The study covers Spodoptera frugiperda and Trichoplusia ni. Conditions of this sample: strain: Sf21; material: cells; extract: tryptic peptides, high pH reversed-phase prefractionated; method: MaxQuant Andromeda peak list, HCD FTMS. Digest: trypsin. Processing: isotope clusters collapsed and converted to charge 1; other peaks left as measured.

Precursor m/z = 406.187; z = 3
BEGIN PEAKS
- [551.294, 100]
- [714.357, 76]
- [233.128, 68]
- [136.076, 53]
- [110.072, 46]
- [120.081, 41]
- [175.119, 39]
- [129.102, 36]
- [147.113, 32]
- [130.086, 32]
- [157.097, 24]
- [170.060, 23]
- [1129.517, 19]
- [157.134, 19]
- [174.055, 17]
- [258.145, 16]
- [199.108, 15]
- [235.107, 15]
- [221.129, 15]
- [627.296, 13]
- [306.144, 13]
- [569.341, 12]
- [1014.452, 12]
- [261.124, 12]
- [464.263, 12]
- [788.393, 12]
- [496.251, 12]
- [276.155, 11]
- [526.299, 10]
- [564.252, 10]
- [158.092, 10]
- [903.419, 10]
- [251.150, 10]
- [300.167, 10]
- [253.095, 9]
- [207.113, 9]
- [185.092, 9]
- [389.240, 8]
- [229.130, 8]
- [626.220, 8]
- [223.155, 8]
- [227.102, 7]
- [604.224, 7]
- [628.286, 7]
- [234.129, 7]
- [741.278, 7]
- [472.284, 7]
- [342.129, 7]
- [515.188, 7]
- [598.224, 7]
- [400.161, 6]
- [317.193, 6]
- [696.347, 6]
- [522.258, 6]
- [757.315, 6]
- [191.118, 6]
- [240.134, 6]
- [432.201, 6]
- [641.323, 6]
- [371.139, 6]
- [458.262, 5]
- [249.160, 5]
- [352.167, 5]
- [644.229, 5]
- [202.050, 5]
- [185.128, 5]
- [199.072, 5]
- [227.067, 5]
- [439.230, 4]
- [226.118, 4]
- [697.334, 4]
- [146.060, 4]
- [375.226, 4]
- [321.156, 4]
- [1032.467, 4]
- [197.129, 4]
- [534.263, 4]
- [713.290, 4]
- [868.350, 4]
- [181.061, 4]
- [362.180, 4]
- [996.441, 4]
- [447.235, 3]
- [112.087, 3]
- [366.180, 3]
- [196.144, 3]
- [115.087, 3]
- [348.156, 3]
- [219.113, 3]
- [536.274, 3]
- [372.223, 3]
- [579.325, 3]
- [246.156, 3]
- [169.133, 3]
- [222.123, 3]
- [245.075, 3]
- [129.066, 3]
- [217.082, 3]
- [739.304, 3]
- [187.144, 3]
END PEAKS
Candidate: SPEDFDHIEK
Chance of being right: 99%
PTMs: none | Molecular formula: C53H77N13O20 | Calculated monoisotopic mass: 1215.5408 Da | Matched intensity: 30% | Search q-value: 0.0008 | From protein: Uncharacterized protein LOC118281878 (LOC118281878, A0A9R0DNE4) | Taxon: Spodoptera frugiperda
Interpreted peaks:
110.072,immonium H
120.081,immonium F
129.102,y1-H2O
130.086,y1-NH3
147.113,y1
157.097,a2
185.092,b2
258.145,y2-H2O
276.155,y2
342.129,internal PED
366.180,internal DHI
389.240,y3
400.161,internal FDH
515.188,internal DFDH
526.299,y4
604.224,internal PEDFD
641.323,y5
788.393,y6
903.419,y7
1014.452,y8-H2O
1032.467,y8
1129.517,y9